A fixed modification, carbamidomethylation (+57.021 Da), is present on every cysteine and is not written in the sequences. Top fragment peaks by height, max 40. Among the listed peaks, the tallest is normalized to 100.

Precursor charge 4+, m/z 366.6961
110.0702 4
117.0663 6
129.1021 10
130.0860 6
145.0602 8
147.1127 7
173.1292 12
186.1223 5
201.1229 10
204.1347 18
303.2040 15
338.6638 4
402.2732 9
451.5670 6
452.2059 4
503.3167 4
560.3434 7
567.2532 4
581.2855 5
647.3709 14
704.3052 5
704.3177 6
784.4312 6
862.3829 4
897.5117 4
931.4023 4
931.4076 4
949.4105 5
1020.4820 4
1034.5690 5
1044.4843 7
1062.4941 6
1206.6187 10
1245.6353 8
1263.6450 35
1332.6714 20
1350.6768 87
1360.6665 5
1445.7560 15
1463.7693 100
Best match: LSGGDHIHSGTVVGK
Certainty: 99%
Mods: none
Precursor mass error: +1.7 ppm
Cleavages seen: 13 of 14
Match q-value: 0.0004
Protein: Ribulose bisphosphate carboxylase large chain (rbcL, B5LMK8)
Protein's organism: Cicer arietinum
Order not shown by the fragments: G4-D5
Annotation:
mz,ion
110.0702,H immonium
117.0663,internal-SG-CO
129.1021,y1-H2O
130.0860,y1-NH3
145.0602,internal-SG
147.1127,y1
173.1292,a2
186.1223,y2-H2O
201.1229,b2
204.1347,y2
303.2040,y3
402.2732,y4
503.3167,y5
560.3434,y6
567.2532,b6
581.2855,b12(2+)
647.3709,y7
784.4312,y8
897.5117,y9
1034.5690,y10
1044.4843,b11-H2O
1062.4941,b11
1206.6187,y12
1245.6353,y13-H2O
1263.6450,y13
1332.6714,y14-H2O
1350.6768,y14

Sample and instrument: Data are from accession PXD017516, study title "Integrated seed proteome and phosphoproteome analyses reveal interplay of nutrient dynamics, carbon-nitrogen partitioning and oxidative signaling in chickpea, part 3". Source species: Cicer arietinum. Cleaved with trypsin. Note that the instrument was TripleTOF 6600.